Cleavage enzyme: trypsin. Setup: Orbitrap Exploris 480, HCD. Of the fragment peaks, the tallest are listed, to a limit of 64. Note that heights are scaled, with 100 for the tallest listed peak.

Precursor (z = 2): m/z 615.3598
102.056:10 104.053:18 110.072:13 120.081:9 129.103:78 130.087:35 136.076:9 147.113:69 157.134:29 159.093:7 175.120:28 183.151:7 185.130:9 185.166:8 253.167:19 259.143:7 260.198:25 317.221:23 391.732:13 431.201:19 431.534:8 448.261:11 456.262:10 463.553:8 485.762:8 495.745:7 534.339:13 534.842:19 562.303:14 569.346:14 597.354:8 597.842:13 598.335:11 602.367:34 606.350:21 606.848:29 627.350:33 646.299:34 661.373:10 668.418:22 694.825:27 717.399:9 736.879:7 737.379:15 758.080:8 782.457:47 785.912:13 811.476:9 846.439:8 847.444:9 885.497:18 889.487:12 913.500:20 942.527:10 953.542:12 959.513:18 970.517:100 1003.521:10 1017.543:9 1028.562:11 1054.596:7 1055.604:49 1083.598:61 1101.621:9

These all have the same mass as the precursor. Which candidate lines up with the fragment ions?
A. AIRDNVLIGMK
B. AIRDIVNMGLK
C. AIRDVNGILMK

B, namely AIRDIVNMGLK. Number of matched b and y ions: 8 for A, 17 for B and 5 for C.

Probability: 99%
Peak assignments: {"970.517": "b9", "129.103": "y1-H2O", "147.113": "y1", "1083.598": "b10", "1055.604": "a10", "782.457": "b7", "130.087": "y1-NH3", "606.848": "parent-NH3(2+)", "157.134": "a2", "260.198": "y2", "317.221": "y3", "668.418": "b6", "606.350": "parent-H2O(2+)", "913.500": "b8", "104.053": "imm M", "885.497": "a8", "562.303": "y5", "569.346": "b5", "391.732": "b7(2+)", "889.487": "y8", "1028.562": "y9-NH3", "448.261": "y4", "942.527": "a9", "456.262": "b4", "661.373": "y6", "185.130": "b2", "485.762": "b9(2+)"}
Apparently also in the isolation window: LRIEDALAATR, 2+, precursor 614.86. Ions: y1 175.120, y6 602.367, b5 627.350, b7 811.476, y8 846.439, b9 953.542, b10 1054.596